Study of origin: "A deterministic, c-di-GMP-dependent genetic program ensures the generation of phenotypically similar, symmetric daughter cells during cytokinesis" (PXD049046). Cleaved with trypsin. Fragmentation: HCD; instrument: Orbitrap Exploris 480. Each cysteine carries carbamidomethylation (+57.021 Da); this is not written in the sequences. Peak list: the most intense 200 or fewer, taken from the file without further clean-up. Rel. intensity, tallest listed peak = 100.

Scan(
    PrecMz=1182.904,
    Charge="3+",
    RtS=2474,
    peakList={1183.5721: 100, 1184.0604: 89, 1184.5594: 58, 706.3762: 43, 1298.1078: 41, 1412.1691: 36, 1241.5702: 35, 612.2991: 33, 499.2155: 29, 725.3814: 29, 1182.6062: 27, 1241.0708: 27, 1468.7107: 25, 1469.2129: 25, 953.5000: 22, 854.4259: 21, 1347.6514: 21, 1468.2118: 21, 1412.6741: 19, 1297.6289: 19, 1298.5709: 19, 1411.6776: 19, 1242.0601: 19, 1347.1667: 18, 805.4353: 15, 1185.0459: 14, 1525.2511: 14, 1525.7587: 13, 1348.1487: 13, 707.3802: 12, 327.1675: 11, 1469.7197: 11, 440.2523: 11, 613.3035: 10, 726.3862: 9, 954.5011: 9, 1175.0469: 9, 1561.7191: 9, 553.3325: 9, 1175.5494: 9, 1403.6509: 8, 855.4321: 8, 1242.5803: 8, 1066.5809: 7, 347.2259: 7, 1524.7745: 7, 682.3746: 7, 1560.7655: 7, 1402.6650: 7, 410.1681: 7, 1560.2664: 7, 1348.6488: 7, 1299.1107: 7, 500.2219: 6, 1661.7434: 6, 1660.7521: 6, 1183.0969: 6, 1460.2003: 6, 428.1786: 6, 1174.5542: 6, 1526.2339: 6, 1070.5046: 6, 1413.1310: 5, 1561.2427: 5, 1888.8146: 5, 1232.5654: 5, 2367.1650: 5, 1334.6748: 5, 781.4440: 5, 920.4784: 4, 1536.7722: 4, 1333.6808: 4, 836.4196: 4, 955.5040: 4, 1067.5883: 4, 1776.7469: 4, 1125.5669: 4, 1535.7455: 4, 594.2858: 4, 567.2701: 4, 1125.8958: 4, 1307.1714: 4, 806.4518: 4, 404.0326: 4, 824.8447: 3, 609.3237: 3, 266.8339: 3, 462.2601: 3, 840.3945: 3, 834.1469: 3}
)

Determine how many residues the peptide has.
Peptide length = 32 residues.

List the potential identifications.
#1 GDPSAALLEVLDPEQNNTFSDHYLDVPFDLSK, probability 99%

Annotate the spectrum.
706.38 y6, 1412.17 b26-H2O++, 1241.57 y21++ isotope, 612.30 b7, 499.22 b6, 725.38 b8, 1241.07 y21++, 1468.71 y25++ isotope, 1469.21 y25++ 2nd isotope, 953.50 b10, 854.43 b9, 1468.21 y25++, 1412.67 b26-H2O++ isotope, 1297.63 y22++, 1411.68 y24++, 1347.17 y23++, 805.44 y7, 707.38 y6 isotope, 327.17 int. PSAA, 1469.72 y25++ 3rd isotope, 440.25 int. PSAAL, 613.30 b7 isotope, 726.39 b8 isotope, 954.50 b10 isotope, 1175.05 y20-H2O++ isotope, 553.33 int. PSAALL, 1175.55 y20-H2O++ 2nd isotope, 855.43 b9 isotope, 1066.58 b11, 347.23 y3, 1524.77 y26++, 1560.77 y27++ isotope, 1402.67 y24-H2O++, 410.17 b5-H2O, 1560.27 y27++, 500.22 b6 isotope, 428.18 b5, 1174.55 y20-H2O++, 1070.50 y18++, 1232.57 y21-NH3++, 1334.67 y11 isotope, 920.48 y8, 1333.68 y11, 836.42 b9-H2O, 955.50 b10 2nd isotope, 1067.59 b11 isotope, 1535.75 b15, 594.29 b7-H2O, 609.32 y5, 462.26 y4

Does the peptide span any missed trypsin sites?
Missed sites: 0.

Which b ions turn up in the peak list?
b5, b6, b7, b8, b9, b10, b11 and b15.